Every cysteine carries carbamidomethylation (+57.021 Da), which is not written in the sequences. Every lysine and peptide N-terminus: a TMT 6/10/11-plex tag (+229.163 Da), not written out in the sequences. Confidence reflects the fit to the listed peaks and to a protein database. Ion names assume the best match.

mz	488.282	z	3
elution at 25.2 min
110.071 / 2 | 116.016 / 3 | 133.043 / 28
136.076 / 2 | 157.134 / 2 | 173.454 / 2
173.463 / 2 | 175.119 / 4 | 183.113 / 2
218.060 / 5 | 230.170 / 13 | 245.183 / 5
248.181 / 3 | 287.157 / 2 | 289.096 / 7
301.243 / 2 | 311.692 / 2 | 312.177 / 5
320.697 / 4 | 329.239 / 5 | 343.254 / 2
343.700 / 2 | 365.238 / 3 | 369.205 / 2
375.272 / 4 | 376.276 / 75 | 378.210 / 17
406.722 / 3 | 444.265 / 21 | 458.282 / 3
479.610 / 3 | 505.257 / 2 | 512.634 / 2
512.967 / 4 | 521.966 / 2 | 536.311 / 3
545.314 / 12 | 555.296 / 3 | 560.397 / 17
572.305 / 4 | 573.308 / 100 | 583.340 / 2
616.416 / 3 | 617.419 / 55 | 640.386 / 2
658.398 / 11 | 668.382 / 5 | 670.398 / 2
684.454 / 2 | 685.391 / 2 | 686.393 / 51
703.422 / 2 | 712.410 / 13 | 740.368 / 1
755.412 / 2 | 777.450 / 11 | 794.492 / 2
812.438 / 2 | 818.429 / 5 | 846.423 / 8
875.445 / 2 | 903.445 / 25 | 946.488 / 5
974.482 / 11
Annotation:
376.276,y1
245.183,y2²⁺
560.397,y3
617.419,y4
777.450,y5
329.239,b1
444.265,b2
573.308,b3
686.393,b4
846.423,b5
903.445,b6
974.482,b7
555.296,b3-H2O
668.382,b4-H2O
301.243,a1
545.314,a3
658.398,a4
818.429,a5
875.445,a6
946.488,a7
218.060,internal-CG
289.096,internal-CGA
133.043,imm C(cam)
230.170,whole tag
Top hit: VDELCGALK (99%)
Calculated mass: 1461.8267 Da; Bonds covered: 8 of 8; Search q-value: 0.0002; Protein match: Thioredoxin domain-containing protein 2 (TXNDC2, Q86VQ3); Location: 534-542; Organism: Homo sapiens; Precursor neutral mass: 1461.824 Da

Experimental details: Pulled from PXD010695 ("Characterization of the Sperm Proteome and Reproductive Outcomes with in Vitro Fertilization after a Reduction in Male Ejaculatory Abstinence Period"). The sample comes from Homo sapiens. Sample details: material: sperm from semen; clinical group: normal. The enzyme used for digestion was trypsin. MS/MS on Orbitrap Fusion, fragmentation by HCD.